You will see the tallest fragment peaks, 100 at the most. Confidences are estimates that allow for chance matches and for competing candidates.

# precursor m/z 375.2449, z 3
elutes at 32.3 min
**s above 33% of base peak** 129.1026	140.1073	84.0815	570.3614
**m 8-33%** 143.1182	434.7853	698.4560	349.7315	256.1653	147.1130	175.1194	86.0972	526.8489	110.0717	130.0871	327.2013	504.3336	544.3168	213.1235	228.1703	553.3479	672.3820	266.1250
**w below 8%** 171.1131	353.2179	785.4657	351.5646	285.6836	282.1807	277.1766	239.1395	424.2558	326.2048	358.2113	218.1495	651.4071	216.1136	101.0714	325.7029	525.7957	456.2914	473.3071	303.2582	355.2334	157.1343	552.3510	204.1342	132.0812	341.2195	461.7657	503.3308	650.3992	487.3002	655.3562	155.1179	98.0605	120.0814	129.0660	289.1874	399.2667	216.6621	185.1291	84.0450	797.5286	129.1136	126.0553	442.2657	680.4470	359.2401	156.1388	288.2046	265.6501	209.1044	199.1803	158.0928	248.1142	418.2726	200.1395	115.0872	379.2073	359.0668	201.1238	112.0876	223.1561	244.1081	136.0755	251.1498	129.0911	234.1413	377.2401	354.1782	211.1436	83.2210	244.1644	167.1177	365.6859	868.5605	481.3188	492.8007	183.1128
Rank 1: AK(+56.03)AVKPK(+56.03)AAK
Confidence: highly likely
Formula: C52H94N14O13
Calculated monoisotopic mass: 1122.7125 Da
Error: +0.3 ppm
Precursor neutral mass: 1122.713 Da
Ions assigned: 147.1130: y1 | 218.1495: y2 | 289.1874: y3 | 473.3071: y4 | 570.3614: y5 | 285.6836: y5 2+ | 698.4560: y6 | 349.7315: y6 2+ | 797.5286: y7 | 399.2667: y7 2+ | 868.5605: y8 | 434.7853: y8 2+ | 526.8489: y9 2+ | 351.5646: y9 3+ | 256.1653: b2 | 327.2013: b3 | 418.2726: b7 2+ | 129.1026: y1-H2O | 130.0871: y1-NH3 | 200.1395: y2-H2O | 201.1238: y2-NH3 | 341.2195: y6-NH3 2+ | 239.1395: b2-NH3 | 228.1703: a2 | 353.2179: PK(+56.03)A internal | 355.2334: K(+56.03)AV internal | 424.2558: PK(+56.03)AA internal | 84.0815: imm(K-NH3)

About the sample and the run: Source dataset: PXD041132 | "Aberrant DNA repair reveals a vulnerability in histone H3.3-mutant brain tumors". Species of origin: Homo sapiens. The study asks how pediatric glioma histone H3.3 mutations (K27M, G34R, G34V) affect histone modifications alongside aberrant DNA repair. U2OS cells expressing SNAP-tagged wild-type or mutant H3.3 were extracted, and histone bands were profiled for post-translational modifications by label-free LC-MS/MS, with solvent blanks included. Experimental condition: strain: U2OS; material: cells (histone gel bands from total extract). The digestion used trypsin. Acquisition details: instrument Q Exactive HF, fragmentation HCD.